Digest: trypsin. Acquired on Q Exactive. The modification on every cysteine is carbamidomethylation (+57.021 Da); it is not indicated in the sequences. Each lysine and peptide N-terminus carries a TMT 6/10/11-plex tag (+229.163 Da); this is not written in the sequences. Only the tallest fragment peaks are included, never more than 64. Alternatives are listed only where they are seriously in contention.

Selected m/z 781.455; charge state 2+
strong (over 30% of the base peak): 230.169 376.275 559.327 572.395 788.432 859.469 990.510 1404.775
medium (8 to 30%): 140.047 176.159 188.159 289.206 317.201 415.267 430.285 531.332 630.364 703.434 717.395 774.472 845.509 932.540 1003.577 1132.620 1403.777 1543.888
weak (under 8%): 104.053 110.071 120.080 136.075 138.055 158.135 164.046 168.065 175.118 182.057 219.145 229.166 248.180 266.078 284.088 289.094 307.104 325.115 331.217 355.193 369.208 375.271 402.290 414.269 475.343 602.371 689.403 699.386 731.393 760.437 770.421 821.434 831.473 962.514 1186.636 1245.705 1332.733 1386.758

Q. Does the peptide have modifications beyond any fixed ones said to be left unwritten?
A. Nope.

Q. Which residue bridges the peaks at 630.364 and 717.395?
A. The residue mass of serine (S) is 87.032, which matches the gap of 87.031.

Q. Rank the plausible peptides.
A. SLEASAAMPVK
Certainty: 99%

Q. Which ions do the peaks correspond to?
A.
376.275 y_1
475.343 y_2
572.395 y_3
703.434 y_4
774.472 y_5
845.509 y_6
932.540 y_7
1003.577 y_8
1132.620 y_9
1245.705 y_10
317.201 b_1
430.285 b_2
559.327 b_3
630.364 b_4
717.395 b_5
788.432 b_6
859.469 b_7
990.510 b_8
1186.636 b_10
699.386 b_5-H2O
770.421 b_6-H2O
289.206 a_1
402.290 a_2
531.332 a_3
602.371 a_4
689.403 a_5
760.437 a_6
831.473 a_7
962.514 a_8
104.053 M immonium
230.169 whole tag

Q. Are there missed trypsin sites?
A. No, none.

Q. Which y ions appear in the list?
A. y1, y2, y3, y4, y5, y6, y7, y8, y9 and y10.